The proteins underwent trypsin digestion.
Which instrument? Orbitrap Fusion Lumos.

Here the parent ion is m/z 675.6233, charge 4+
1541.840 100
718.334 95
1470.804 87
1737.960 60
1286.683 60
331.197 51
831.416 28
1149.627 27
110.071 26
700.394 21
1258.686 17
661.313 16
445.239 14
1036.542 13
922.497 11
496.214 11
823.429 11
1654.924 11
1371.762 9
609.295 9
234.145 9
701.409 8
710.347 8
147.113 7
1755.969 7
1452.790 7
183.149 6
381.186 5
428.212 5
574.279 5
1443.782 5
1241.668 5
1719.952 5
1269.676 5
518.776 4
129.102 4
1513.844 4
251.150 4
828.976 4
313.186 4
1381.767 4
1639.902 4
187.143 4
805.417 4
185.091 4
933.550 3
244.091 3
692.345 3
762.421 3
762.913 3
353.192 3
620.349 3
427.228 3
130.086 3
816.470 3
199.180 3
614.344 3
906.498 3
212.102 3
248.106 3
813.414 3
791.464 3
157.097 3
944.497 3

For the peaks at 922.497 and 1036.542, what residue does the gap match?
Observed difference: 114.045. Matching residue: asparagine (N). Residue mass: 114.043.

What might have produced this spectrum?
VGSHDLTLVNLHLAALTLLGSENPSK
Match probability: 99%

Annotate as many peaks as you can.
147.113 y1+, 234.145 y2+, 331.197 y3+, 445.239 y4+, 574.279 y5+, 661.313 y6+, 718.334 y7+, 831.416 y8+, 944.497 y9+, 157.097 b2+, 381.186 b4+, 496.214 b5+, 609.295 b6+, 710.347 b7+, 823.429 b8+, 922.497 b9+, 1036.542 b10+, 518.776 b10++, 1149.627 b11+, 1286.683 b12+, 1470.804 b14+, 1541.840 b15+, 1654.924 b16+, 1755.969 b17+, 130.086 y1-NH3+, 313.186 y3-H2O+, 427.228 y4-H2O+, 428.212 y4-NH3+, 813.414 y8-H2O+, 805.417 b8-H2O+, 1381.767 b13-H2O+, 1452.790 b14-H2O+, 762.421 b15-H2O++, 762.913 b15-NH3++, 1737.960 b17-H2O+, 129.102 a2+, 353.192 a4+, 1258.686 a12+, 1513.844 a15+, 185.091 PS internal, 212.102 NP internal, 244.091 EN internal, 251.150 LH internal, 110.071 H immonium

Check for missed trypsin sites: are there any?
No missed sites.

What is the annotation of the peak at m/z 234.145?
The ion y2+ accounts for m/z 234.145: the last 2 residues (SK), charge 1+.

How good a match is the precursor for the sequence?
The m/z should be 675.6236 in theory, so the error is -0.5 ppm.

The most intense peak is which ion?
Ion b15+ is the peak at m/z 1541.840: the first 15 residues (VGSHDLTLVNLHLAA), charge 1+.